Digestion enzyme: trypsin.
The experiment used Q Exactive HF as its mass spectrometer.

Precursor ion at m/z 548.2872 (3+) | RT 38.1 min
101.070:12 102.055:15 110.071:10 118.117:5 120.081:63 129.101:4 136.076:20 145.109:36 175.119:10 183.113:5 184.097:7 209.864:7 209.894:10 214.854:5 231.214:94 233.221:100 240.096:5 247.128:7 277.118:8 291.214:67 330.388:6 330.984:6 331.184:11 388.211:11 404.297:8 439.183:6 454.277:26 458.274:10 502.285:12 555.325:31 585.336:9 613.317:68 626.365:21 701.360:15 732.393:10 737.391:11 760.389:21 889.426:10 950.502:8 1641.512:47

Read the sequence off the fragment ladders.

Since the precursor at m/z 548.2872 has charge 3+, its neutral mass is 1641.840 Da.

y series | from C-terminus | start H2O + H+ (19.018):
y1 291.214: +272.196 = K(+144.10)
y2 454.277: +163.063 = Y
y3 555.325: +101.048 = T
y4 626.365: +71.040 = A
Intact peptide (MH+) less the final y ion: 1016.48 = unidentified residues

b ions: N-terminus first, starting mass one proton (1.007):
b1 331.184: +330.177 = W with the terminal +144.10
b2 388.211: +57.027 = G
b4 613.317: +225.106 = a gap that could be P + Q
b5 760.389: +147.072 = F
b6 889.426: +129.037 = E

b 889.426 plus y 626.365 differs from the neutral mass plus two protons by 128.06 = Q

These steps get as far as [+144.1021]-WG[225.106 Da]FEQATYK[+144.1021], leaving the gaps open.

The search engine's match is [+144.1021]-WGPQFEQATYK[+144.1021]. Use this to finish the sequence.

The gap of 225.106 is PQ, calculated 225.111.
The whole peptide comes to 1641.839 Da, against 1641.840 measured.

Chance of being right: 99%
Peaks accounted for: 613.317 -> b4+, 291.214 -> y1+, 120.081 -> imm. F, 145.109 -> intact tag, 555.325 -> y3+, 454.277 -> y2+, 626.365 -> y4+, 760.389 -> b5+, 136.076 -> imm. Y, 102.055 -> imm. E, 101.070 -> imm. Q, 737.391 -> y5-NH3+, 388.211 -> b2+, 331.184 -> b1+, 732.393 -> a5+, 889.426 -> b6+, 277.118 -> internal FE